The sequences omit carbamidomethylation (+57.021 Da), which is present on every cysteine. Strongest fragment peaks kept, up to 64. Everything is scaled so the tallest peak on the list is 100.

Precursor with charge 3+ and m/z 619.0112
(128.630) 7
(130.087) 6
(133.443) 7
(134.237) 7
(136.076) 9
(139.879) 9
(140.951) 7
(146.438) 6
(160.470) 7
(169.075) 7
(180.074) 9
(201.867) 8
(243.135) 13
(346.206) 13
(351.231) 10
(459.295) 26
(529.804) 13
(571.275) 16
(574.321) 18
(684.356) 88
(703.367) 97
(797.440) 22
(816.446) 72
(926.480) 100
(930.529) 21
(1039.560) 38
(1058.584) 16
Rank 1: KESPELLELIEDLQAK
Probability correct: 99%
Modifications: none | Chemical formula: C82H139N19O29 | Theoretical neutral mass: 1853.9986 Da | Mass error: +7.1 ppm | Intensity explained: 80% | Bonds covered: 9 of 15 | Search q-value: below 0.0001 | Protein: Something about silencing protein 10 (Utp3, Q9JI13) | Precursor neutral mass: 1854.012 Da | Order not shown by the fragments: K1-E5, Q14-K16
Assigned peaks: y1-NH3 = 130.087 | int(EL) = 243.135 | y3 = 346.206 | y4 = 459.295 | b5 = 571.275 | y5 = 574.321 | b6 = 684.356 | y6 = 703.367 | b7 = 797.440 | y7 = 816.446 | b8 = 926.480 | b9 = 1039.560 | y9 = 1058.584

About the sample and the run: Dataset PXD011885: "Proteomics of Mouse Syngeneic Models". The material is from Mus musculus. Lysis in 100 mM sodium carbonate; 20,000 g pellet as membrane fraction solubilised in RIPA; FASP digestion with trypsin/LysC; nano-LC C18 EASY-Spray column on Q Exactive, label-free (LFQ). Recorded for this sample: strain: EL4; tumor type: T cell lymphoma; extract: membrane-enriched fraction. Protein digestion was performed with trypsin. Peptides were fragmented with HCD and the spectra were recorded on Q Exactive.